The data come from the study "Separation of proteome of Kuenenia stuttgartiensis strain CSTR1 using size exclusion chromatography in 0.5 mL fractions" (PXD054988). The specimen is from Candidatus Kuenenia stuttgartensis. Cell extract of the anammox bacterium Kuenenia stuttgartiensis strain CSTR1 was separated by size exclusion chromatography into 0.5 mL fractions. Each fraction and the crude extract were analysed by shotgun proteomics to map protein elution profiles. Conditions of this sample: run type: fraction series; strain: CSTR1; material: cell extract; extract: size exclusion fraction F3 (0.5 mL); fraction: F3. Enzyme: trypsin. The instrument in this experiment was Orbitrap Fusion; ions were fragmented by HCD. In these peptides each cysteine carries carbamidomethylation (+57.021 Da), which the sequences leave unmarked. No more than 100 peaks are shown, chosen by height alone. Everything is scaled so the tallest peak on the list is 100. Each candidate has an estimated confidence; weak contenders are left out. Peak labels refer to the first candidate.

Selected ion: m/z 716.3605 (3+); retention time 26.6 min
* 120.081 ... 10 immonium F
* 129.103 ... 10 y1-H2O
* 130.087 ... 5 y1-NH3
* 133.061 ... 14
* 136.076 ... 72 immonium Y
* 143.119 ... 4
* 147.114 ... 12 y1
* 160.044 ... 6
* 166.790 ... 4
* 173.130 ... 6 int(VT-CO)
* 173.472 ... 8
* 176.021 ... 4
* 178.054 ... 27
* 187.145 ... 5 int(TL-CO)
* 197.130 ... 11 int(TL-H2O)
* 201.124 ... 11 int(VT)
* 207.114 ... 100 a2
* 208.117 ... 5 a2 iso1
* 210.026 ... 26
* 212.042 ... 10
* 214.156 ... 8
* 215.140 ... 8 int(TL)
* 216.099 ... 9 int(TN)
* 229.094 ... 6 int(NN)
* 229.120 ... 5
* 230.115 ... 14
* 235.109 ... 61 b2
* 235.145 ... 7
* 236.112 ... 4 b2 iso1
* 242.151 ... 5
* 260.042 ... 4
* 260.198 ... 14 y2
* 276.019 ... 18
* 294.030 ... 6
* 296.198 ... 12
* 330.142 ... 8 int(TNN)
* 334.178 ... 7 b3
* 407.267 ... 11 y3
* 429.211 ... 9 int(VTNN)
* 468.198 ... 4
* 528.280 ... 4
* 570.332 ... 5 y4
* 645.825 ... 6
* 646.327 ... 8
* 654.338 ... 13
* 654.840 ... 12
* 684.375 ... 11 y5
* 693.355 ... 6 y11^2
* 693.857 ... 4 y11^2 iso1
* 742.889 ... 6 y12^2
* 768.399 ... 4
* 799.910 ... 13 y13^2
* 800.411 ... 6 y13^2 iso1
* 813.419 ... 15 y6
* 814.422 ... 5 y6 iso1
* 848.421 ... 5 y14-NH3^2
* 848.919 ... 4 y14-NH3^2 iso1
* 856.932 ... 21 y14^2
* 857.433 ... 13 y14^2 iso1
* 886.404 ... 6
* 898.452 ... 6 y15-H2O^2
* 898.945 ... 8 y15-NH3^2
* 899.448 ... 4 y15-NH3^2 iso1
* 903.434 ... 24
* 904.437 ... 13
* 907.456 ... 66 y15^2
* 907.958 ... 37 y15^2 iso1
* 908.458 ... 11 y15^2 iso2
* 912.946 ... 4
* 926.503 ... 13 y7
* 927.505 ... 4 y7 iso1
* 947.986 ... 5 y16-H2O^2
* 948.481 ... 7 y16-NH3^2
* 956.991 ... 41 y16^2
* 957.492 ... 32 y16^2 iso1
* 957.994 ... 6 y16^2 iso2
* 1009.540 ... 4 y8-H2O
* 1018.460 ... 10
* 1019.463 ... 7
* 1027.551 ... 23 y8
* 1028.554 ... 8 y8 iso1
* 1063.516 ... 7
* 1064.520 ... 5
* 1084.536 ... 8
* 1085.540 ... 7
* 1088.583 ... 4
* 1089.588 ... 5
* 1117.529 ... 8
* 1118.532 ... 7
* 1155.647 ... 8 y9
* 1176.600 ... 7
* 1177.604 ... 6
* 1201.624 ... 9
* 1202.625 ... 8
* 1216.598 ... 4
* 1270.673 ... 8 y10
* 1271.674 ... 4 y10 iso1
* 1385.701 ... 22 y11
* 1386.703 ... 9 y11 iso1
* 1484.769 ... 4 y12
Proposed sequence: AYVTNNVDDKTLENYFIK
Confidence: 0.99
PTMs: none | Formula: C97H147N23O32 | Theoretical neutral mass: 2146.0582 Da | Intensity explained: 69% | Bonds covered: 16 of 17 | Precursor neutral mass: 2146.060 Da | Cleavage: one end was not made by the enzyme | Order taken from the database: A1-Y2